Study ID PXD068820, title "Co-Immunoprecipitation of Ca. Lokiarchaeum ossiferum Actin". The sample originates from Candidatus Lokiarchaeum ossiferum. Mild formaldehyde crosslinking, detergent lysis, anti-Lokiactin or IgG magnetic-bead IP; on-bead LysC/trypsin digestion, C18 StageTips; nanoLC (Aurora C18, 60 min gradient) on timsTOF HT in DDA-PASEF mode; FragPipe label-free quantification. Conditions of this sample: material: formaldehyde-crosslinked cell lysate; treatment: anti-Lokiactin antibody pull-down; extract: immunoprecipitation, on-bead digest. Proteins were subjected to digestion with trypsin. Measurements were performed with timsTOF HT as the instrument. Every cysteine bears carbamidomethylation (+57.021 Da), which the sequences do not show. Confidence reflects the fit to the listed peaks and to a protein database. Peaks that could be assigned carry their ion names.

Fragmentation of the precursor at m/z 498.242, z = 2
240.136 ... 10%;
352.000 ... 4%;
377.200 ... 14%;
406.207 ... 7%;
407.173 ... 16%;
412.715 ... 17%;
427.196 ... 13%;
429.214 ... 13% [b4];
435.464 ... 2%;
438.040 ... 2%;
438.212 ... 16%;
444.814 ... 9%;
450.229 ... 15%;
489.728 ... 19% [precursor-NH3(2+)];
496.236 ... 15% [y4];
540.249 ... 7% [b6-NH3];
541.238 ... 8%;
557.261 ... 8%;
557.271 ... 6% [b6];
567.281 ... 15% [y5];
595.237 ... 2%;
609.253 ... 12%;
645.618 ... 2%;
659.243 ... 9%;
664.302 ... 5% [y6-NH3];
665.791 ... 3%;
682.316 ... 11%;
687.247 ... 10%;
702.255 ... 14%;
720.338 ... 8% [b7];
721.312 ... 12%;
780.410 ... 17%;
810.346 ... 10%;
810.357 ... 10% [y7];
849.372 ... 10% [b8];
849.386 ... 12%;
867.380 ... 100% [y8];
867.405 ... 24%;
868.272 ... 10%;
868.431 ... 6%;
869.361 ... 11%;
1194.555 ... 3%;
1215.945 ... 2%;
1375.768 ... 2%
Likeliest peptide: KGENAGYEK
Posterior probability: 99%
Cleavages seen: 7 of 8
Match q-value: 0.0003